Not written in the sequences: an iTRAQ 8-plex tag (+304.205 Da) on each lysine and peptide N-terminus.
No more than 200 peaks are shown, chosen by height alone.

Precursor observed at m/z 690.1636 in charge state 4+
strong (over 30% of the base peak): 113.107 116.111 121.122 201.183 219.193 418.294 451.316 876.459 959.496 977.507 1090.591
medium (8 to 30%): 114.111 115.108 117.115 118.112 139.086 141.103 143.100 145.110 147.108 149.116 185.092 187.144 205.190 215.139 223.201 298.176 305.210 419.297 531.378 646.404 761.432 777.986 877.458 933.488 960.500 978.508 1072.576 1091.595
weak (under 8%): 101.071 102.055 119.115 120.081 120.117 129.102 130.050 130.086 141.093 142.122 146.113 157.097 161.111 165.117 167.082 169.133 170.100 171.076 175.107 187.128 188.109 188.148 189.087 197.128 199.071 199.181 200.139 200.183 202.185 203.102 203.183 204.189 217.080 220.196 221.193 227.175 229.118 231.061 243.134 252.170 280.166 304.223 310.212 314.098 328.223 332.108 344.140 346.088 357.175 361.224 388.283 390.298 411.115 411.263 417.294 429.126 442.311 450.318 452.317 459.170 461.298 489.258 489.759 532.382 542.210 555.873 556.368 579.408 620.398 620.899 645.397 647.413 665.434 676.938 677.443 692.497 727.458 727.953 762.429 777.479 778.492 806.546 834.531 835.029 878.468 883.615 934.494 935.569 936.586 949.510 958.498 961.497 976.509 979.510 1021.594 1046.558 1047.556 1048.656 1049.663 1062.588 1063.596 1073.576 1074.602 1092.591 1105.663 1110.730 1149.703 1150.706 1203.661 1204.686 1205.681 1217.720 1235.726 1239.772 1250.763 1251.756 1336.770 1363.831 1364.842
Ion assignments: y1 +K (451.316) | y2 +K (883.615) | y2²⁺ (442.311) | y4 +NL (1110.730) | y4²⁺ (555.873) | y5 +E (1239.772) | y5²⁺ (620.398) | y6²⁺ +L (676.938) | y7²⁺ +T (727.458) | y8²⁺ +T (777.986) | y9²⁺ +I (834.531) | b1 +I (418.294) | b2 +L (531.378) | b3 +D (646.404) | b4 +D (761.432) | b5 +D (876.459) | b6 +T (977.507) | b7 +I (1090.591) | b8 +I (1203.661) | b6-H2O (959.496) | b7-H2O (1072.576) | a1 (390.298) | a6 (949.510) | a7 (1062.588) | TT-CO internal (175.107) | TT-H2O internal (185.092) | TI-CO internal (187.144) | DT-CO internal (189.087) | TI-H2O internal (197.128) | DT-H2O internal (199.071) | II-CO internal (199.181) | TT internal (203.102) | TI internal (215.139) | DT internal (217.080) | II internal (227.175) | LD internal (229.118) | DD internal (231.061) | LE internal (243.134) | TII-H2O internal (310.212) | DDT-H2O internal (314.098) | TII internal (328.223) | DDT internal (332.108) | DDD internal (346.088) | LEN internal (357.175) | LDDD internal (459.170) | imm. E (102.055) | cleaved tag (305.210) | reporter ion (113.107) | reporter ion (114.111) | reporter ion (115.108) | reporter ion (116.111) | reporter ion (117.115) | reporter ion (118.112) | reporter ion (119.115) | reporter ion (120.117) | reporter ion (121.122) | TI-CO internal iso1 (188.148) | II-CO internal iso1 (200.183) | b1 iso1 (419.297) | y1 iso1 (452.317) | b2 iso1 (532.382) | y5²⁺ iso1 (620.899) | b3 iso1 (647.413) | y6²⁺ iso1 (677.443) | b4 iso1 (762.429) | y8²⁺ iso1 (778.492) | y9²⁺ iso1 (835.029) | b5 iso1 (877.458) | b5 iso2 (878.468) | b6-H2O iso1 (960.500) | b6-H2O iso2 (961.497) | b6 iso1 (978.508) | b6 iso2 (979.510) | a7 iso1 (1063.596) | b7-H2O iso1 (1073.576) | b7 iso1 (1091.595) | b7 iso2 (1092.591)
Shortlist:
* ILDDDTIITTLENLKK, probability 99%
Modified residues: only the fixed ones | Formula: C102[13C]21H213N28[15N]3O38 | Calculated monoisotopic mass: 2756.6303 Da | Explained intensity: 70% | Protein: Cytoplasmic dynein 1 heavy chain 1 (A0A3Q1GM75) | Species: Acanthochromis polyacanthus | Order not shown by the fragments: N13-L14

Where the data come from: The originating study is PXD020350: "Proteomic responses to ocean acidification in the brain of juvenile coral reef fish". Organism(s): Acanthochromis polyacanthus. The digesting enzyme was trypsin. Measurements were performed with Q Exactive HF as the instrument.